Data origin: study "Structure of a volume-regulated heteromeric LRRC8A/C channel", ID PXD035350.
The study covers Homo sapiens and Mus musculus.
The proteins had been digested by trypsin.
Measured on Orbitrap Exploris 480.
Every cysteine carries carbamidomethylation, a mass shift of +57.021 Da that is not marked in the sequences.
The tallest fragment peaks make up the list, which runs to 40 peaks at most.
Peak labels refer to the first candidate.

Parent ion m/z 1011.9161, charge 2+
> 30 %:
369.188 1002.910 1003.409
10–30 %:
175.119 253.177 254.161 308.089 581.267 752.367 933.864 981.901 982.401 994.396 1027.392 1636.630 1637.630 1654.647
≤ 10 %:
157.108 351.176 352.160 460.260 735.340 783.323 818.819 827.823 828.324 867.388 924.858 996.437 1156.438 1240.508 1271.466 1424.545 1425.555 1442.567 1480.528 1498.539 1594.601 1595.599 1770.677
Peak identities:
| m/z | ion |
|---|---|
| 175.119 | y1 |
| 460.260 | y3 |
| 752.367 | y5 |
| 867.388 | y6 |
| 996.437 | y7 |
| 1240.508 | y9 |
| 1442.567 | y11 |
| 1654.647 | y13 |
| 827.823 | y13++ |
| 933.864 | y15++ |
| 254.161 | b2 |
| 369.188 | b3 |
| 581.267 | b5 |
| 783.323 | b7 |
| 1027.392 | b9 |
| 1156.438 | b10 |
| 1271.466 | b11 |
| 924.858 | b15++ |
| 157.108 | y1-H2O |
| 735.340 | y5-NH3 |
| 1424.545 | y11-H2O |
| 1636.630 | y13-H2O |
| 1637.630 | y13-NH3 |
| 818.819 | y13-H2O++ |
| 351.176 | b3-H2O |
| 352.160 | b3-NH3 |
| 1002.910 | precursor-H2O++ |
| 1003.409 | precursor-NH3++ |
| 828.324 | y13++ isotope |
| 1425.555 | y11-H2O isotope |
Peptide: RPDPDSDEDEDYERER - 99%
Mass error: -1.1 ppm
Explained intensity: 82%
Neutral mass: 2021.818 Da
Stretches of unproven order: P4-D5, S6-D7, E8-D9, Y12-E13, R14-E15